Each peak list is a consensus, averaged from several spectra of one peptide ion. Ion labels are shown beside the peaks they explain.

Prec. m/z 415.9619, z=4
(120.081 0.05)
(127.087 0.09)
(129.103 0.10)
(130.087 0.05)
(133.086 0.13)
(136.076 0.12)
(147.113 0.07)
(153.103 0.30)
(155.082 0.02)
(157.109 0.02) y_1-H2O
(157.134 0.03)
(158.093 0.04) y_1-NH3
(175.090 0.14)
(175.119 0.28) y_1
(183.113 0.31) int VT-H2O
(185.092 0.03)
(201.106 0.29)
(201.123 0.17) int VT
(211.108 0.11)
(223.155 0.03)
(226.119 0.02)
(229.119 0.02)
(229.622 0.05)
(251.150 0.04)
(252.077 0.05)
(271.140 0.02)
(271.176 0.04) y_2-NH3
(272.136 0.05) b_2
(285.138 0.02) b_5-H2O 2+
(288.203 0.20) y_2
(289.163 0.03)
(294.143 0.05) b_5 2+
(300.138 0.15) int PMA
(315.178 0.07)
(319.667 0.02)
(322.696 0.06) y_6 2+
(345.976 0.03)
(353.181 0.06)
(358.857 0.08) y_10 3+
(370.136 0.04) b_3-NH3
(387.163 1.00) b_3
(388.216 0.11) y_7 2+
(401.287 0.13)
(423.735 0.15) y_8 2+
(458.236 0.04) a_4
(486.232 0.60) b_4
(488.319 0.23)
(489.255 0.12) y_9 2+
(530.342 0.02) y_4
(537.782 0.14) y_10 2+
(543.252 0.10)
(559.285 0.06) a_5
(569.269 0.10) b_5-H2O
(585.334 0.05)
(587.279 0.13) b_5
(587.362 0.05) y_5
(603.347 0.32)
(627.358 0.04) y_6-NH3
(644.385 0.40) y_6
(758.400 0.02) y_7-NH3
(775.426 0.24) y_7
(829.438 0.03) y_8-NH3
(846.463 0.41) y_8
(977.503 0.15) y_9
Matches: {"RDDVTPMAMGGNKLR": "99%"}
Mods: none | Theoretical neutral mass: 1659.8185 Da | Bonds covered: 12 of 14 | Source protein: D-cysteine desulfhydrase (dcyD, P76316) | Species: Escherichia coli | Order not fixed by the main ion series: R1-D2, N12-K13

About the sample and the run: Sampled organism(s): Escherichia coli. Fragmentation was carried out by HCD.